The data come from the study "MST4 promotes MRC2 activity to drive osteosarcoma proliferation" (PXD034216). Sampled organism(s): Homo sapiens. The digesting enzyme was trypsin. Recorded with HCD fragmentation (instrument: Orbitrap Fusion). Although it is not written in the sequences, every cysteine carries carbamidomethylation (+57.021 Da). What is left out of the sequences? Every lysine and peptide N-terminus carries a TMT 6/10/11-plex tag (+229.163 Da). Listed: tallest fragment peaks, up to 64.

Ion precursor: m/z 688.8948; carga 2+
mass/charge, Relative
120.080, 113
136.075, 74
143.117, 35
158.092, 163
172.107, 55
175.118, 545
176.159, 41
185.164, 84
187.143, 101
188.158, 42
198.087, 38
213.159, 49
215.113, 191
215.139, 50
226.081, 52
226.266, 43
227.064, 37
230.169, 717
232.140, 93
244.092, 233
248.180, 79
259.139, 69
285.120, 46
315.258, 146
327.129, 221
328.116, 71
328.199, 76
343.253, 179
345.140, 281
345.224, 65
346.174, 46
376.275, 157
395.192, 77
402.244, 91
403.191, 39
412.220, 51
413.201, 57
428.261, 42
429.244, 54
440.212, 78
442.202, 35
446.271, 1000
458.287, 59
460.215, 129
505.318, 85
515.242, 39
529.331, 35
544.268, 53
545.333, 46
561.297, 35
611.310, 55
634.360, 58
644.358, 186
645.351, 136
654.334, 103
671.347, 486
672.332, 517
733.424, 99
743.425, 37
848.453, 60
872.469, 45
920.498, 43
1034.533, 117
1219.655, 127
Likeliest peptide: IWDVEEK
Confidence: strong, 90%
Mass error: -0.2 ppm
Explained intensity: 23%
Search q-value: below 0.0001
From protein: WD repeat-containing protein 62 (WDR62, O43379)
Protein's organism: Homo sapiens
Order not shown by the fragments: none
What each peak is:
| m/z | ion |
|---|---|
| 230.169 | whole tag |
| 644.358 | b3 |
| 343.253 | b1 |
| 376.275 | y1 |
| 315.258 | a1 |
| 1034.533 | y6 |
| 733.424 | y4 |
| 505.318 | y2 |
| 848.453 | y5 |
| 634.360 | y3 |
| 872.469 | b5 |
| 743.425 | b4 |
| 529.331 | b2 |